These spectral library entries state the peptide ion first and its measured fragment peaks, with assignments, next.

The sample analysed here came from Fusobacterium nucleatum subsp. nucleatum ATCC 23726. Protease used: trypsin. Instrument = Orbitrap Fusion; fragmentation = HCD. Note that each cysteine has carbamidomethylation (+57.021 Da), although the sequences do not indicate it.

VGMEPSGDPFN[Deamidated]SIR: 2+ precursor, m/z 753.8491
	129.102=11 a2+
	136.076=7
	147.113=6
	157.097=10 b2+
	157.134=26
	161.075=7
	169.134=10
	173.450=11
	175.119=11 y1+
	181.098=4
	183.150=4
	185.092=5
	185.129=11
	187.144=13
	189.070=8
	197.129=21
	199.108=6
	199.181=12
	215.139=7
	227.176=9
	233.096=6
	243.117=9
	246.182=7
	260.089=4 int. SGD
	261.091=11
	280.166=10
	288.138=11 b3+
	298.177=9
	310.213=11
	314.171=4
	316.187=4
	318.112=9 int. GME
	347.230=4
	357.142=18 int. PSGD
	357.215=4
	367.697=4
	375.236=55 y3+
	389.186=6
	426.272=18
	444.283=77
	490.264=26 y4+
	545.764=7 y10++
	551.295=9
	557.367=9
	589.372=4
	607.384=5
	650.363=9
	708.337=7
	716.376=7 y6-H2O+
	717.365=4 y6-NH3+
	734.385=100 y6+
	763.448=4
	823.480=16
	864.496=13
	887.476=10
	906.435=8 y8+
	937.524=9
	993.465=14 y9+
	1001.522=6
	1072.509=4 y10-H2O+
	1074.584=5
	1090.518=56 y10+
	1284.718=11
	1348.716=4
Conf.: 0.99

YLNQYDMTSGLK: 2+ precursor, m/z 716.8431
	129.102=24 y1-H2O+
	130.086=11 y1-NH3+
	132.077=9
	136.076=100 imm. Y
	147.113=23 y1+
	173.129=7
	173.446=6
	173.457=12
	175.119=14
	193.109=20
	200.139=5 int. LN-CO
	201.124=22
	207.113=15
	215.140=8
	218.150=8
	226.083=6
	228.135=6 int. LN
	229.119=11
	232.141=5
	235.108=19
	243.109=18 int. NQ
	243.134=28
	248.161=12
	249.160=74 a2+
	258.145=4 int. SGL
	260.197=8 y2+
	269.107=12
	271.103=5
	271.177=5
	277.155=17 b2+
	288.204=61
	292.129=4 int. QY
	317.219=10 y3+
	356.219=20
	361.245=13
	364.181=5
	389.146=5
	391.201=6 b3+
	404.251=18 y4+
	408.227=4
	429.235=4
	474.330=8
	504.174=6
	505.299=17 y5+
	512.742=6 y9-H2O++
	561.250=5
	586.303=5
	587.305=10
	636.340=22 y6+
	688.355=6
	699.407=5
	751.367=33 y7+
	881.389=5
	882.392=6
	898.390=5
	899.394=5
	914.430=28 y8+
	928.559=5
	1013.418=5
	1025.466=7 y9-NH3+
	1042.489=5 y9+
	1084.456=6
	1139.512=6 y10-NH3+
	1156.532=17 y10+
Conf.: 0.99